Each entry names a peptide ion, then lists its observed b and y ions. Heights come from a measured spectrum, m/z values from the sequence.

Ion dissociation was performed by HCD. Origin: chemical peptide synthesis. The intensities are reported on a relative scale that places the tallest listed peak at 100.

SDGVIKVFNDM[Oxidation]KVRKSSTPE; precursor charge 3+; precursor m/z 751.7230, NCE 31
[148.0604, 2] = y1
[203.0663, 5] = b2
[245.1132, 100] = y2
[260.0877, 25] = b3
[346.1609, 4] = y3
[359.1561, 28] = b4
[472.2402, 8] = b5
[516.2958, 2] = y9²⁺
[589.8135, 10] = y10²⁺
[600.3351, 1] = b6
[648.3199, 1] = y6
[699.4036, 6] = b7
[704.3484, 2] = y12²⁺
[725.3740, 2] = b13²⁺
[777.8827, 9] = y13²⁺
[804.4210, 3] = y7
[827.4169, 14] = y14²⁺
[846.4720, 1] = b8
[891.4644, 17] = y15²⁺
[903.4894, 2] = y8
[948.0064, 13] = y16²⁺
[954.5040, 1] = b17²⁺
[997.5406, 1] = y17²⁺
[1005.0278, 10] = b18²⁺
[1026.0514, 2] = y18²⁺
[1075.5419, 4] = b10

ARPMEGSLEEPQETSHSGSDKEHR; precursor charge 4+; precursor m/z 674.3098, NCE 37
[175.1190, 41] = y1
[228.1455, 10] = b2
[312.1779, 45] = y2
[365.1711, 7] = b7²⁺
[441.2205, 10] = y3
[486.2344, 3] = b9²⁺
[526.7470, 7] = y9²⁺
[532.2450, 38] = y14³⁺
[569.3154, 28] = y4
[570.2631, 10] = y10²⁺
[585.2814, 10] = b5
[620.7869, 14] = y11²⁺
[642.3028, 24] = b6
[685.3082, 31] = y12²⁺
[729.3348, 69] = b7
[749.3375, 17] = y13²⁺
[771.3744, 3] = y6
[797.8638, 100] = y14²⁺
[828.3959, 28] = y7
[842.4189, 38] = b8
[862.3851, 7] = y15²⁺
[915.4279, 45] = y8
[926.9064, 7] = y16²⁺
[971.4615, 52] = b9
[1052.4868, 17] = y9
[1100.5040, 34] = b10
[1139.5188, 14] = y10
[1240.5665, 10] = y11

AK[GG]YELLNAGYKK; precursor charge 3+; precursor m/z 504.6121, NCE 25
[147.1128, 6] = y1
[275.2078, 5] = y2
[283.6685, 10] = y5²⁺
[303.6477, 5] = b4²⁺
[314.1823, 14] = b2
[340.6899, 25] = y6²⁺
[360.1898, 7] = b5²⁺
[397.2320, 13] = y7²⁺
[416.7318, 5] = b6²⁺
[438.2711, 5] = y3
[453.7740, 9] = y8²⁺
[473.7533, 8] = b7²⁺
[477.2456, 6] = b3
[495.2926, 40] = y4
[509.2718, 6] = b8²⁺
[518.2953, 8] = y9²⁺
[566.3297, 43] = y5
[599.8270, 96] = y10²⁺
[606.2882, 29] = b4
[619.3142, 3] = b10²⁺
[680.3726, 100] = y6
[683.3617, 2] = b11²⁺
[719.3723, 100] = b5
[720.8959, 11] = y11²⁺
[793.4567, 18] = y7
[832.4564, 27] = b6
[906.5407, 11] = y8
[946.4993, 6] = b7
[1035.5834, 2] = y9

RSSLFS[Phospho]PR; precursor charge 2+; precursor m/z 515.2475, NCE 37
[175.1190, 52] = y1
[244.1404, 4] = b2
[272.1717, 100] = y2
[331.1725, 4] = b3
[444.2565, 16] = b4
[591.3250, 12] = b5

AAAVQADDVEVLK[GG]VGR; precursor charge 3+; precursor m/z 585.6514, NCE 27
[143.0815, 54] = b2
[175.1190, 23] = y1
[214.1186, 94] = b3
[232.1404, 51] = y2
[287.1770, 7] = y4²⁺
[313.1870, 39] = b4
[331.2088, 63] = y3
[343.7190, 22] = y5²⁺
[393.2532, 18] = y6²⁺
[441.2456, 14] = b5
[457.7745, 7] = y7²⁺
[573.3467, 100] = y4
[622.3357, 12] = y10²⁺
[657.8542, 61] = y11²⁺
[686.4308, 98] = y5
[712.8726, 84] = b13²⁺
[721.8835, 94] = y12²⁺
[742.3366, 17] = b8
[771.4177, 53] = y13²⁺
[785.4992, 54] = y6
[806.9363, 46] = y14²⁺
[841.4050, 8] = b9
[842.4548, 8] = y15²⁺
[914.5418, 71] = y7
[970.4476, 25] = b10
[1013.6102, 16] = y8
[1069.5160, 10] = b11
[1128.6372, 14] = y9
[1243.6641, 19] = y10
[1314.7012, 25] = y11

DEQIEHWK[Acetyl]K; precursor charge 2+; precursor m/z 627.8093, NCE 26
[147.1128, 39] = y1
[245.0768, 37] = b2
[317.2183, 34] = y2
[320.6819, 2] = y4²⁺
[373.1354, 90] = b3
[441.7452, 7] = y6²⁺
[486.2195, 23] = b4
[503.2976, 49] = y3
[505.7745, 74] = y7²⁺
[554.7565, 3] = b8²⁺
[570.2958, 58] = y8²⁺
[615.2620, 11] = b5
[640.3566, 66] = y4
[752.3210, 24] = b6
[769.3992, 100] = y5
[882.4832, 80] = y6
[938.4003, 17] = b7
[1010.5418, 22] = y7
[1108.5059, 52] = b8

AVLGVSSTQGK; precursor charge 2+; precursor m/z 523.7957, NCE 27
[171.1128, 58] = b2
[204.1343, 4] = y2
[284.1969, 12] = b3
[332.1928, 3] = y3
[341.2183, 17] = b4
[353.6901, 6] = y7²⁺
[433.2405, 4] = y4
[438.7429, 39] = y9²⁺
[440.2867, 5] = b5
[488.2771, 2] = y10²⁺
[520.2725, 12] = y5
[607.3046, 69] = y6
[706.3730, 22] = y7
[763.3945, 100] = y8
[876.4785, 73] = y9

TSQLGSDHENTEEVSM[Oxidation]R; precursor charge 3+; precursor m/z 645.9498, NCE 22
[189.0870, 16] = b2
[317.1456, 17] = b3
[319.1523, 1] = y5²⁺
[409.1864, 9] = y3
[430.2296, 18] = b4
[434.1975, 2] = y7²⁺
[487.2511, 2] = b5
[508.2548, 9] = y4
[535.2309, 3] = b10²⁺
[585.7547, 4] = b11²⁺
[624.2697, 3] = y10²⁺
[637.2974, 18] = y5
[650.2760, 10] = b12²⁺
[681.7831, 3] = y11²⁺
[714.7973, 7] = b13²⁺
[725.2992, 9] = y12²⁺
[753.8099, 100] = y13²⁺
[764.3315, 2] = b14²⁺
[766.3400, 6] = y6
[810.3519, 60] = y14²⁺
[867.3876, 2] = y7
[874.3812, 31] = y15²⁺
[917.8972, 5] = y16²⁺
[981.4306, 1] = y8